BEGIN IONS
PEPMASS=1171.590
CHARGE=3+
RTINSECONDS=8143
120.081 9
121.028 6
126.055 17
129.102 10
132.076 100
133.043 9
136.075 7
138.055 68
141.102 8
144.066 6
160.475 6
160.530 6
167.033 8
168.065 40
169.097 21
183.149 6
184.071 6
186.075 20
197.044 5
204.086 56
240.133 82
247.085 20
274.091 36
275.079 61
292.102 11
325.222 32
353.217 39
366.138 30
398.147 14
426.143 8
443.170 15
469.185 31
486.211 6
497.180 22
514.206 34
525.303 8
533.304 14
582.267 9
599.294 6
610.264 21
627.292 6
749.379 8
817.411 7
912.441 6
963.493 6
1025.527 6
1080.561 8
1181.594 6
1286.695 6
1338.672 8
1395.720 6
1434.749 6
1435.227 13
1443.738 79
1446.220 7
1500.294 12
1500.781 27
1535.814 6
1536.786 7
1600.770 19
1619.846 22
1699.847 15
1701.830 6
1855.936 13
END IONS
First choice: (cam)-GC(cam)PAALPLSNLYETLGVVGSTTTQLYTDRTEK
P(correct): 25%
Peak identities: 129.102 -> y1-H2O+; 133.043 -> Imm-C(cam); 136.075 -> Imm-Y; 240.133 -> int PAA; 247.085 -> a2+; 275.079 -> b2+; 353.217 -> int PAAL; 443.170 -> b4+; 486.211 -> a5+; 514.206 -> b5+; 525.303 -> int PLSNL; 533.304 -> y4+; 599.294 -> a6+; 627.292 -> b6+; 749.379 -> y6+; 912.441 -> y7+; 1025.527 -> y8+; 1181.594 -> y21++; 1338.672 -> y24++; 1435.227 -> y26-NH3++; 1443.738 -> y26++; 1500.294 -> y27++; 1600.770 -> y14+; 1619.846 -> y30++; 1699.847 -> y15+; 1855.936 -> y17+

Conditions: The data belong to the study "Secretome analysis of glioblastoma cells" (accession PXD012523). Sample: Homo sapiens. Sample conditions: strain: LN308 glioblastoma cell line; material: conditioned medium (secretome); medium: serum-free DMEM; extract: ethanol-precipitated proteins, tryptic digest. Proteolytic enzyme: trypsin. Peptides were fragmented with HCD and the spectra were recorded on Q Exactive.